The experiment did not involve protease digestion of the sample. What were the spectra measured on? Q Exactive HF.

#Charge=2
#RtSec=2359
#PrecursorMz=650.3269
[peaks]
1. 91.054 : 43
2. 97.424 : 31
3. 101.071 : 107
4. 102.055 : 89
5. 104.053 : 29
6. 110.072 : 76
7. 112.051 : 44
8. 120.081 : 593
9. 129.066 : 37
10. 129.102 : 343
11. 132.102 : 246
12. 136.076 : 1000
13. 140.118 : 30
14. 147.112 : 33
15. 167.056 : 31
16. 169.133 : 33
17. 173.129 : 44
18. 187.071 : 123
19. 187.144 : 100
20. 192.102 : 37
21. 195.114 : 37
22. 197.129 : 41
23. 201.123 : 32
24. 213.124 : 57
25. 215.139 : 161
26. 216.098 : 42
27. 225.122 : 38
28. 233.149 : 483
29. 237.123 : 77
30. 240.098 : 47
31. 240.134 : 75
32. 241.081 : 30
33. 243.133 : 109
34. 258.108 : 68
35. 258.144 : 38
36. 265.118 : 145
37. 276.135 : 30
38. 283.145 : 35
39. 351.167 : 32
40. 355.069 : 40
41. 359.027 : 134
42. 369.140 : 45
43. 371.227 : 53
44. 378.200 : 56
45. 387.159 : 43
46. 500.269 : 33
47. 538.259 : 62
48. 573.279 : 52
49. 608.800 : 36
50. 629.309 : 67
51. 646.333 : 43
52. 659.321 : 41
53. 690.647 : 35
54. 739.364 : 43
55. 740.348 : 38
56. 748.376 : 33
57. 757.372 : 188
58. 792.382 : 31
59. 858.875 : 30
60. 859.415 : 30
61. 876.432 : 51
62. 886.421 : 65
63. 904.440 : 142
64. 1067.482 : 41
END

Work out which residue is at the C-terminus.
Leucine or isoleucine, L/I.

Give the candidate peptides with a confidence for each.
KELEEQFYTL
How sure: very strong

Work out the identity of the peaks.
132.102 y1
233.149 y2
258.144 b2
371.227 b3
500.269 b4
629.309 b5
757.372 b6
904.440 b7
215.139 y2-H2O
378.200 y3-H2O
240.134 b2-H2O
739.364 b6-H2O
740.348 b6-NH3
886.421 b7-H2O
225.122 EL-H2O internal
237.123 YT-CO internal
240.098 EQ-H2O internal
243.133 EL internal
258.108 EQ internal
265.118 YT internal
276.135 QF internal
101.071 imm Q
102.055 imm E
120.081 imm F
136.076 imm Y

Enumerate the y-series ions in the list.
y1 and y2.

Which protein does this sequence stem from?
AF4/FMR2 family member 3 (AFF3, P51826), residues 736 to 745.